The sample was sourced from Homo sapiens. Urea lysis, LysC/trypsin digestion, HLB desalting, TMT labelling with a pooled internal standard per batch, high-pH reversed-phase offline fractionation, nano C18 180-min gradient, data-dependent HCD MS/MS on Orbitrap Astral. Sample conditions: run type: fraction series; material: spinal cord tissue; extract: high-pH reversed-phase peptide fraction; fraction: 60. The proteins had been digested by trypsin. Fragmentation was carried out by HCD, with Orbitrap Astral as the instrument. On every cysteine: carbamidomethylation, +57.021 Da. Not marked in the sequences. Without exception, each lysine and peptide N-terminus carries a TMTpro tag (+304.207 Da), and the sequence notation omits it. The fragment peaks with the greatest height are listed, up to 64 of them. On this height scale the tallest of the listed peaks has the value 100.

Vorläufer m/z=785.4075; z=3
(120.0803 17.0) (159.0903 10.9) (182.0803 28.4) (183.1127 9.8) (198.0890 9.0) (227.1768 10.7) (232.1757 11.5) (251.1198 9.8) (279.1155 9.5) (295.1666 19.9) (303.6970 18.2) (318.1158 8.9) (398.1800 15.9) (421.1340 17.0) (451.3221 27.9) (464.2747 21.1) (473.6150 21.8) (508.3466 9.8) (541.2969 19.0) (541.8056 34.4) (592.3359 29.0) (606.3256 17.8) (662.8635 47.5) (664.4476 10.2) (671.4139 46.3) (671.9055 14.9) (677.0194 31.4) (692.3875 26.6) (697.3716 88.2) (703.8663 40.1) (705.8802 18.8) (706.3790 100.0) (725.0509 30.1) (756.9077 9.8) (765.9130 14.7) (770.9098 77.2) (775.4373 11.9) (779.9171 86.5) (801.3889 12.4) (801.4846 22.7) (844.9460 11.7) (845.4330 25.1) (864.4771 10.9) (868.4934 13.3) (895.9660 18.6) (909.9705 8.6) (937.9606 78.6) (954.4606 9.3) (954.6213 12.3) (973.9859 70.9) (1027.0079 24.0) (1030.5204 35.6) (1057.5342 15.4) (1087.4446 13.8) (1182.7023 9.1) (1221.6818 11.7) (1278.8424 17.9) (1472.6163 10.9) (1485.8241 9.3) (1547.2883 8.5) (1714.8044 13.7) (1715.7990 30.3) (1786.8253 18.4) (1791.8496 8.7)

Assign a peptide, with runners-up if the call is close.
1. DKDDELSFMEGAIIY - secure

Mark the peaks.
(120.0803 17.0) [immonium F] (159.0903 10.9) [unassigned] (182.0803 28.4) [y1] (183.1127 9.8) [unassigned] (198.0890 9.0) [unassigned] (227.1768 10.7) [internal-II] (232.1757 11.5) [unassigned] (251.1198 9.8) [internal-FM-CO] (279.1155 9.5) [internal-FM] (295.1666 19.9) [y2] (303.6970 18.2) [unassigned] (318.1158 8.9) [unassigned] (398.1800 15.9) [unassigned] (421.1340 17.0) [unassigned] (451.3221 27.9) [unassigned] (464.2747 21.1) [unassigned] (473.6150 21.8) [unassigned] (508.3466 9.8) [unassigned] (541.2969 19.0) [unassigned] (541.8056 34.4) [b4++] (592.3359 29.0) [unassigned] (606.3256 17.8) [b5++] (662.8635 47.5) [b6++] (664.4476 10.2) [unassigned] (671.4139 46.3) [unassigned] (671.9055 14.9) [unassigned] (677.0194 31.4) [unassigned] (692.3875 26.6) [unassigned] (697.3716 88.2) [b7-H2O++] (703.8663 40.1) [unassigned] (705.8802 18.8) [unassigned] (706.3790 100.0) [b7++] (725.0509 30.1) [unassigned] (756.9077 9.8) [unassigned] (765.9130 14.7) [unassigned] (770.9098 77.2) [b8-H2O++] (775.4373 11.9) [unassigned] (779.9171 86.5) [b8++] (801.3889 12.4) [unassigned] (801.4846 22.7) [unassigned] (844.9460 11.7) [unassigned] (845.4330 25.1) [b9++] (864.4771 10.9) [unassigned] (868.4934 13.3) [unassigned] (895.9660 18.6) [unassigned] (909.9705 8.6) [b10++] (937.9606 78.6) [unassigned] (954.4606 9.3) [unassigned] (954.6213 12.3) [unassigned] (973.9859 70.9) [b12++] (1027.0079 24.0) [unassigned] (1030.5204 35.6) [b13++] (1057.5342 15.4) [unassigned] (1087.4446 13.8) [unassigned] (1182.7023 9.1) [unassigned] (1221.6818 11.7) [unassigned] (1278.8424 17.9) [unassigned] (1472.6163 10.9) [unassigned] (1485.8241 9.3) [unassigned] (1547.2883 8.5) [unassigned] (1714.8044 13.7) [unassigned] (1715.7990 30.3) [unassigned] (1786.8253 18.4) [unassigned] (1791.8496 8.7) [unassigned]

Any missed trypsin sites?
After K2; 1 in total.

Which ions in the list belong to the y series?
y1 and y2.

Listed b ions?
b4, b5, b6, b7, b8, b9, b10, b12 and b13.

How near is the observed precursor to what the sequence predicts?
The m/z calculates to 785.4076, so the error is -0.1 ppm.